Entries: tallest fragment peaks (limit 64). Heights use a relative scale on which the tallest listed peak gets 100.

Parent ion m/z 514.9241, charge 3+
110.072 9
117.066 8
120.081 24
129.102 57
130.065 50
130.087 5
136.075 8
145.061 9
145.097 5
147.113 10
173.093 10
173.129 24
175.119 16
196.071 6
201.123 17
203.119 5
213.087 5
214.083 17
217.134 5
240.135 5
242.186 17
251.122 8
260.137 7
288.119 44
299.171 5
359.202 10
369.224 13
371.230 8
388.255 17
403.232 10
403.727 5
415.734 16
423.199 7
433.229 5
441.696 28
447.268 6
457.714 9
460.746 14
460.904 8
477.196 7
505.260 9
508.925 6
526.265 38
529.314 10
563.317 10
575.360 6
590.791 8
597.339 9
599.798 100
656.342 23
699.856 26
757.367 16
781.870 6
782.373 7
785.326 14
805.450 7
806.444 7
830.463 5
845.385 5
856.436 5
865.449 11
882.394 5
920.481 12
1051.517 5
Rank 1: GSSLFMDTEKSGKR
How sure: near certain, 99%
Modifications: none | Calculated monoisotopic mass: 1541.7508 Da | Explained intensity: 37% | From protein: Wee1-like protein kinase (WEE1, P30291) | Observed mass: 1541.750 Da
Marked peaks:
| m/z | ion |
|---|---|
| 117.066 | a2 |
| 120.081 | imm F |
| 145.061 | b2 |
| 175.119 | y1 |
| 214.083 | b3-H2O |
| 403.232 | y7^2 |
| 447.268 | y4 |
| 460.746 | y8^2 |
| 508.925 | precursor-H2O^3 |
| 526.265 | y9^2 |
| 575.360 | y5 |
| 590.791 | y10-H2O^2 |
| 599.798 | y10^2 |
| 656.342 | y11^2 |
| 699.856 | y12^2 |
| 805.450 | y7 |
| 920.481 | y8 |
| 1051.517 | y9 |

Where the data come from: The sample derives from Homo sapiens. The digestion used trypsin. Fragmented using HCD.